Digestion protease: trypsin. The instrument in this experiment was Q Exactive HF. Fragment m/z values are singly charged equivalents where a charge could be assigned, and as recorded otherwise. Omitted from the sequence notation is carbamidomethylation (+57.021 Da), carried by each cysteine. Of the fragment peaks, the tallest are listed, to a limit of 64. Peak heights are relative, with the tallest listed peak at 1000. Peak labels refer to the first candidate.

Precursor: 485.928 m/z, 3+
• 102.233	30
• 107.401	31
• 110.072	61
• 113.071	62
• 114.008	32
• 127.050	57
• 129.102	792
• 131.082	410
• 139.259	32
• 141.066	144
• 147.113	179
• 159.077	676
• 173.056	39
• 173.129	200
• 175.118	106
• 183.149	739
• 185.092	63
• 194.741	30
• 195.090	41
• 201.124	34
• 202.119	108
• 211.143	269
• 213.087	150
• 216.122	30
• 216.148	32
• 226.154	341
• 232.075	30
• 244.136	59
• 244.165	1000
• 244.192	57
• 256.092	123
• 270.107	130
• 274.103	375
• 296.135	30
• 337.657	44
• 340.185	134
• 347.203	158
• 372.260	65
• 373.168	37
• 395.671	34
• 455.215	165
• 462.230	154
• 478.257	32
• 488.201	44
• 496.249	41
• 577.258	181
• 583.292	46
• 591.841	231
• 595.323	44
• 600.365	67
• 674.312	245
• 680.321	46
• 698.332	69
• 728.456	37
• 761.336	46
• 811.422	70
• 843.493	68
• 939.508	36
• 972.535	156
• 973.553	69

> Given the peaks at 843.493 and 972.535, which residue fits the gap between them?
Peak-to-peak difference 129.042; matches glutamate (E), residue mass 129.043.

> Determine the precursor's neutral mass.
Taking the proton mass 1.00728 off the m/z and then multiplying by 3 gives 1454.762 Da.

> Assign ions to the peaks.
y1-H2O (129.102), a2 (131.082), b2-H2O (141.066), y1 (147.113), b2 (159.077), GD internal (173.056), PI-CO internal (183.149), DP-CO internal (185.092), PI internal (211.143), DP internal (213.087), y2-H2O (226.154), y2 (244.165), b3-H2O (256.092), GDP internal (270.107), b3 (274.103), PIE internal (340.185), y3 (372.260), EDK internal (373.168), DPIE internal (455.215), y8-NH3^2 (478.257), EDKD internal (488.201), y10^2 (591.841), y5 (600.365), PIEDKD internal (698.332), y7 (843.493), y8 (972.535)

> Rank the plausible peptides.
TGDPIEDKDIKPK
P(correct): 0.99
Close rivals: nothing close

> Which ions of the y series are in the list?
y1, y2, y3, y5, y7, y8 and y10.

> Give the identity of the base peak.
The peak at m/z 244.165 comes from y2, that is, the last 2 residues (PK), charge 1+.